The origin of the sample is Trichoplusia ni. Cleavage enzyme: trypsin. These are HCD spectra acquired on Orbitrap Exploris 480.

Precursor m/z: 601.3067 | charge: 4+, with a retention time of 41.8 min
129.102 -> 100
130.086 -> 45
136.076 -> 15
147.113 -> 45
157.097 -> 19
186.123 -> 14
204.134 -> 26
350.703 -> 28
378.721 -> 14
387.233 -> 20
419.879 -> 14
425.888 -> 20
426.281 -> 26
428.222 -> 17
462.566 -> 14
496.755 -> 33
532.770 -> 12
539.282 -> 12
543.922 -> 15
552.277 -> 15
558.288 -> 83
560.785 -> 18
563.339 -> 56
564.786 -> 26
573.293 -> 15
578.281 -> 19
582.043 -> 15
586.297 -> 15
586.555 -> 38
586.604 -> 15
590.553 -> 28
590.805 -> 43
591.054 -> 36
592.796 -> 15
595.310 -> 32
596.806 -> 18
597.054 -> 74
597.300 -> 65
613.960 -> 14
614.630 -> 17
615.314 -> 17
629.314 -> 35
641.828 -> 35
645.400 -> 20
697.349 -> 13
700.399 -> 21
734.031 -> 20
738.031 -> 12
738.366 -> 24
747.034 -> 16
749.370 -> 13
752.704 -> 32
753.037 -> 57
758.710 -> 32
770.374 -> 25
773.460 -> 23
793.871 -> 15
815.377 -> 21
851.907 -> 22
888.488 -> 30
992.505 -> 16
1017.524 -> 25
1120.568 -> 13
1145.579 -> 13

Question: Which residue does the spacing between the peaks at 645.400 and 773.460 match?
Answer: With a residue mass of 128.059, glutamine (Q) matches the gap of 128.060.

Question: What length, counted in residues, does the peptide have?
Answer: Length: 19 residues.

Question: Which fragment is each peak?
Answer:
ion	m/z
y1	147.113
y2	204.134
y6	645.400
y7	773.460
y7 2+	387.233
y8	888.488
y9	1017.524
y10	1145.579
y10 2+	573.293
y11 2+	641.828
y11 3+	428.222
y13 2+	770.374
y14 2+	851.907
y15 3+	613.960
y18 3+	749.370
b1	157.097
b3	426.281
b4	563.339
b5	700.399
b5 2+	350.703
b7	992.505
b7 2+	496.755
b8	1120.568
b8 2+	560.785
b9 2+	629.314
b9 3+	419.879
b10 3+	462.566
b12 2+	815.377
b12 3+	543.922
b13 3+	586.604
b18 3+	752.704
y1-NH3	130.086
y2-H2O	186.123
y7-NH3 2+	378.721
y10-NH3 2+	564.786
y12-NH3 2+	697.349
b8-NH3 2+	552.277
a1	129.102
precursor-H2O 4+	596.806
precursor-NH3 4+	597.054
imm(Y)	136.076
precursor-NH3 4+ isotope	597.300
b18 3+ isotope	753.037

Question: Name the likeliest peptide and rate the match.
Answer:
  (carb)-LLRHHYEQHQEDQARTLGK: 0.90

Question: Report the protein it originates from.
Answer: Chromodomain-helicase-DNA-binding protein Mi-2 homolog isoform X1 (LOC113504594, A0A7E5WPT3), residues 1310 to 1328.